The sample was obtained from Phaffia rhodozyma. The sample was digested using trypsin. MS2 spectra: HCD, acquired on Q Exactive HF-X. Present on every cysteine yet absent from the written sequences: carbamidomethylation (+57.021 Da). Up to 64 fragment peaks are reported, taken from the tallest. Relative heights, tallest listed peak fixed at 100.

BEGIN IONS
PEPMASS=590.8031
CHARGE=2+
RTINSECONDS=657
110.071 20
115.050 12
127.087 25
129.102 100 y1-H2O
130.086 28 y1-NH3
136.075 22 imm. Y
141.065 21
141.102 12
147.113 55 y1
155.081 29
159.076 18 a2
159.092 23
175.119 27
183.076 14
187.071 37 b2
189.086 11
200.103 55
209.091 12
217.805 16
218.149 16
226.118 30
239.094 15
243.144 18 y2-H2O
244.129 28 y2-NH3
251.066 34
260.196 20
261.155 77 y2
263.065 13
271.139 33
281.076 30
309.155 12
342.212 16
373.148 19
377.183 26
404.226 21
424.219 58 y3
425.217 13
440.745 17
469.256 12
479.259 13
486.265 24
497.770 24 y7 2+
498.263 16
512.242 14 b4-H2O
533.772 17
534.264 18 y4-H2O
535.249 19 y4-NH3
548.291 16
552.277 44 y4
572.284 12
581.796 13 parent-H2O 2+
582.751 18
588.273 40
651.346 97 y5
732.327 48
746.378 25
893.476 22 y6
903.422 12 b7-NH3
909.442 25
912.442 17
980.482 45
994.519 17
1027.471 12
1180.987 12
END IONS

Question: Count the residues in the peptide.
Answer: Residue count: 9.

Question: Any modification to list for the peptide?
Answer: Yes, specifically a diglycine remnant of ubiquitin on K4.

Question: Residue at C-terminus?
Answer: K = lysine.

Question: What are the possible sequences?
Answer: ADTK(+114.04)VQYNK
Estimated probability: 99%
Other possibilities: n/a

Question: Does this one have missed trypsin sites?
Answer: There are none.